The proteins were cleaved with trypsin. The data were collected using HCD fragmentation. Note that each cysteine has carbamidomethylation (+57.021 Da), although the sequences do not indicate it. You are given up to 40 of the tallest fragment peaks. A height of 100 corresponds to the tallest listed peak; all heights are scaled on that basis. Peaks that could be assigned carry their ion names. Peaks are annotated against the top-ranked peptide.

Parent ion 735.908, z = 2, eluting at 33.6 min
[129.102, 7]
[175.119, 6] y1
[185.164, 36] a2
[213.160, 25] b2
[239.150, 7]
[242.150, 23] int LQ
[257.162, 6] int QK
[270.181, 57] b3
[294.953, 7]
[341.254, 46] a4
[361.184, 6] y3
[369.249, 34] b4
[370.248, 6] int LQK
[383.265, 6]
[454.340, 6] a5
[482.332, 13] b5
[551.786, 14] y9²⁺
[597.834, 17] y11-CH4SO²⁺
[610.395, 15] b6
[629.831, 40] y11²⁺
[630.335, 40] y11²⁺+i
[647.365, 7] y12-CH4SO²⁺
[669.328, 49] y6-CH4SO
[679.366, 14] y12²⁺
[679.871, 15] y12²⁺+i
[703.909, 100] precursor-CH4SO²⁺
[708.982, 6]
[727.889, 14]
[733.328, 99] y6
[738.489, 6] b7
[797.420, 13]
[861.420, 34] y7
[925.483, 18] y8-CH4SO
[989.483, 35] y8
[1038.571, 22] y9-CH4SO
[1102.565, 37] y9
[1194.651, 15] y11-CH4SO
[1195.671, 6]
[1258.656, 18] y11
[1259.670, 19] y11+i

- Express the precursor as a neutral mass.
  Neutral mass: 1469.801 Da; formula: (m/z − 1.00728) × 2.

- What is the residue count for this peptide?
  Peptide length = 13 residues.

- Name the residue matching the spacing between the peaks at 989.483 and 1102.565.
  The distance between the peaks is 113.082, which fits the residue mass of leucine or isoleucine (L/I), 113.084.

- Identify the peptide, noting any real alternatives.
    IVGVLQKPQM(ox)GER, very high, 99%

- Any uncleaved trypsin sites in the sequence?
  It has none.

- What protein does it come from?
  Circadian-associated transcriptional repressor (CIART, Q8N365), residues 164 to 176.